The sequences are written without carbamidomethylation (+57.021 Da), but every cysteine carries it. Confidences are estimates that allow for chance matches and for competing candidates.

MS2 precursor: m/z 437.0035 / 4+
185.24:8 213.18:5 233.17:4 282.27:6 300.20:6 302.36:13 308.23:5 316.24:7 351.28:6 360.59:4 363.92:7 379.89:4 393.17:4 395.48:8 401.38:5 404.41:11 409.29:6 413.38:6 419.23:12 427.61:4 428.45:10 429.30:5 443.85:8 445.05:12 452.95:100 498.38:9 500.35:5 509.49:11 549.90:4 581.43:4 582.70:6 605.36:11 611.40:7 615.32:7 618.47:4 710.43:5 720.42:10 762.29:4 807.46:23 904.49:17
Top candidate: LVSLPAFLPSDSSKKR
Reliability: firm
Alternative assignments: none in contention
Mods: none
Calculated mass: 1743.9883 Da
Precursor error: -2.0 ppm
Share of listed intensity explained: 65%
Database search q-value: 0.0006
Measured neutral mass: 1743.985 Da
Peak identities: a2 = 185.24, b2 = 213.18, b3-H2O = 282.27, b3 = 300.20, y8+++ = 302.36, y7++ = 404.41, y8-H2O++ = 443.85, y12+++ = 445.05, y8++ = 452.95, y9++ = 509.49, b6 = 581.43, y5 = 605.36, y11++ = 618.47, b7-H2O = 710.43, y6 = 720.42, y7 = 807.46, y8 = 904.49

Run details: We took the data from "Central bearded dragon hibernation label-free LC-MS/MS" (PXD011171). Organism of origin: Pogona vitticeps. Protease used: trypsin. The spectra were recorded on Orbitrap Fusion Lumos. Fragment masses are of low resolution, good to about 0.5 m/z.